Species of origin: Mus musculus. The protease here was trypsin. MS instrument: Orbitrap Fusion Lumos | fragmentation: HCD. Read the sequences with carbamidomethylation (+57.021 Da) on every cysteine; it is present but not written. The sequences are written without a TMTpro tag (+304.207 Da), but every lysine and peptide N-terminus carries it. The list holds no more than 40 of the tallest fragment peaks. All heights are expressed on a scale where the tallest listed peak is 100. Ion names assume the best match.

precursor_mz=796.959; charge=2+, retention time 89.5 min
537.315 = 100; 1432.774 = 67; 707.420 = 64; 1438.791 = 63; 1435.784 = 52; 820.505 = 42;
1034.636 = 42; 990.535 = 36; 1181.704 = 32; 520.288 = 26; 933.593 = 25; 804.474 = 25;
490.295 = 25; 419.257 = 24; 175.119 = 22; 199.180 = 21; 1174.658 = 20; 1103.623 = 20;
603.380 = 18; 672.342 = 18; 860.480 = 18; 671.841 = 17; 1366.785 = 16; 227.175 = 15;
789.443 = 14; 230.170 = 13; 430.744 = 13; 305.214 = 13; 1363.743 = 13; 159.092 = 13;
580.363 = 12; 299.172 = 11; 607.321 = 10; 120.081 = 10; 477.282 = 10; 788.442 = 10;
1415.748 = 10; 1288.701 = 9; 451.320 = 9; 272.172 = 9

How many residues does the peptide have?
13 residues in total.

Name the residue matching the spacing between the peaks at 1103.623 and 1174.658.
The difference is 71.035, which corresponds to alanine (A), residue mass 71.037.

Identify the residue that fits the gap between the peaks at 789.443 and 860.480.
They sit 71.037 apart, and that matches alanine (A) (residue mass 71.037).

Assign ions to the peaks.
y1 175.119, y8 804.474, y10 990.535, y11 1103.623, y12 1174.658, b1 419.257, b2 490.295, b3 603.380, b5 789.443, b6 860.480, precursor-NH3^2 788.442, internal-AAVG 299.172, imm. F 120.081, whole tag 305.214

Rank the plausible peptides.
1. NAIGEAFAAVGLR	very high, 99%

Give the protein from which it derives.
Obscurin (Obscn, A2AAJ9), residues 85 to 97.